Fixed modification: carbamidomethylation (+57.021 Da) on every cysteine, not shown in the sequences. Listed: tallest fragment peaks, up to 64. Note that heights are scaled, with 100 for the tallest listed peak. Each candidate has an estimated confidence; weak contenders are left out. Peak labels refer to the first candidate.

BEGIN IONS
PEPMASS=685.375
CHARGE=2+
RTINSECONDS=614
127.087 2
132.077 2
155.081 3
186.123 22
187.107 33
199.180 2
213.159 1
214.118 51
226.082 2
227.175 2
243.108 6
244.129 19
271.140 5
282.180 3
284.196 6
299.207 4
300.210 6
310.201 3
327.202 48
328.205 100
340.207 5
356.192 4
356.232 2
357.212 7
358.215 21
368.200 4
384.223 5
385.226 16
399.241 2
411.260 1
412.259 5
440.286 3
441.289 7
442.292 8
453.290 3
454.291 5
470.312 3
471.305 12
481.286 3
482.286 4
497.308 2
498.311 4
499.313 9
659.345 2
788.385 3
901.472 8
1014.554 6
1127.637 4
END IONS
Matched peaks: 659.345 y6, 788.385 y7, 901.472 y8, 1014.554 y9, 1127.637 y10, 243.108 b2, 356.192 b3, 226.082 b2-NH3
Match: NQLILENEALGR [90%]
Modifications: none | Formula: C58H100N18O20 | Calculated monoisotopic mass: 1368.7361 Da | Share of listed intensity explained: 7% | Cleavages seen: 5 of 11 | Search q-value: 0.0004

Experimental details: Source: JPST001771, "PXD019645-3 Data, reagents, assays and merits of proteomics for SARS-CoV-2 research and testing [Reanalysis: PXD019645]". Experimental condition: material: cells. enzyme=trypsin. These spectra were measured on Orbitrap Fusion Lumos.